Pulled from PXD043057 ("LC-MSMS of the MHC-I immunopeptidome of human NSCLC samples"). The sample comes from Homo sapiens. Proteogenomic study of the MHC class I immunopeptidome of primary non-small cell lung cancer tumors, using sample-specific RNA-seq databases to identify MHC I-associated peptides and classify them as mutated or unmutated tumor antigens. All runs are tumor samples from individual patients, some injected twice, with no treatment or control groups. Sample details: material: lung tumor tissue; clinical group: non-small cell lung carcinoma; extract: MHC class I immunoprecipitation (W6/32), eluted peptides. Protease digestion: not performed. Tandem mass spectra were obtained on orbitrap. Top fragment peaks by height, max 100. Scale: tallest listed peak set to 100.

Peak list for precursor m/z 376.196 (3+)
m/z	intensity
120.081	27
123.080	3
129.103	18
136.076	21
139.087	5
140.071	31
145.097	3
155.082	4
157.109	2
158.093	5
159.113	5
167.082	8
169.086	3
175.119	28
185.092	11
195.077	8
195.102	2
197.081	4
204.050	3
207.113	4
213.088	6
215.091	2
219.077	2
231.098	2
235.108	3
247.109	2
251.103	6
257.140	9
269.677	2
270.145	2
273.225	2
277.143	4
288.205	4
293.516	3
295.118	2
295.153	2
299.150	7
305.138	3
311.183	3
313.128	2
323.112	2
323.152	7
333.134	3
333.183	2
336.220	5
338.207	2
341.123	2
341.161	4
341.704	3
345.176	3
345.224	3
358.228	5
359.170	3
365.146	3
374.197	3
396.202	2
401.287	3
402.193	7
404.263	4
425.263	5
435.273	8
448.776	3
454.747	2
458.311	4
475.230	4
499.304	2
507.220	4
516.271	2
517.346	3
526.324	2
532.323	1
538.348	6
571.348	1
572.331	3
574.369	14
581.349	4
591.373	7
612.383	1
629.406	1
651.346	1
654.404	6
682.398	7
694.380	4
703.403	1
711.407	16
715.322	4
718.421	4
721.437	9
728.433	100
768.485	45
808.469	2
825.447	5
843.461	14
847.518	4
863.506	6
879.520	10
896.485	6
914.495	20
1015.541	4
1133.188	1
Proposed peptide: (-17.03)-QTADHRFLR (99%)
Chemical formula: C49H75N17O14
Calculated mass: 1125.5679 Da
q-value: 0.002
From protein: Fascin (FSCN1, Q16658)
Protein positions: 189-197
Organism: Homo sapiens
Neutral mass: 1125.566 Da
Residues the ladder does not order: none
Labelled peaks:
ion	m/z
immonium F	120.08
y1-18	157.11
y1-17	158.09
y1	175.12
a2	185.09
b2-18	195.08
b2	213.09
y2	288.21
y3	435.27
y4	591.37
y5-17	711.41
y5	728.43
y6-18	825.45
y6	843.46
y7-18	896.49
y7	914.50
y8	1015.54